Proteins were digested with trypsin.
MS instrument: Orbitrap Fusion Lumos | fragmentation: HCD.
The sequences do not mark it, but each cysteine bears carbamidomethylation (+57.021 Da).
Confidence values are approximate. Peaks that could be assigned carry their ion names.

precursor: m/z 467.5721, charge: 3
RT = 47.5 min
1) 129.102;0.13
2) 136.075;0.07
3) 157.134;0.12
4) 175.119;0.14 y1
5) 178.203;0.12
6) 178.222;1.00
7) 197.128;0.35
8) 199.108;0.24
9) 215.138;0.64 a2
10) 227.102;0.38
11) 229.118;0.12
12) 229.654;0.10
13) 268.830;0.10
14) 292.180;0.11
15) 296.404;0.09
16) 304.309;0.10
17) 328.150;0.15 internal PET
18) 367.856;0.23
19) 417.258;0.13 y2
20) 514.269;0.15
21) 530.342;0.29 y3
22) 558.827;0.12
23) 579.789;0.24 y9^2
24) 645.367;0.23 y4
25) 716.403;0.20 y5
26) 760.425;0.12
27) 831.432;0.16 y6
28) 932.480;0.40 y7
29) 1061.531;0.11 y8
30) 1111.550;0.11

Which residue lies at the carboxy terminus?
Arginine (R)

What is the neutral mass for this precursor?
Take the m/z, subtract 1.00728, multiply what remains by 3, and you get 1399.694 Da.

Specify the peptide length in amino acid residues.
It contains 11 residues.

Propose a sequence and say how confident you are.
ELPETDADLK[GG]R
How sure: almost certain, 99%

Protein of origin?
Putative histone PARylation factor 1-like (A8MVJ9), residues 241 to 251; it is shared, with other genes numbering 1.

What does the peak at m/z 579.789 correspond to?
The ion observed at m/z 579.789 is y9^2. It represents the last 9 residues (PETDADLKR), charge 2+.

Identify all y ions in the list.
y1, y2, y3, y4, y5, y6, y7, y8 and y9.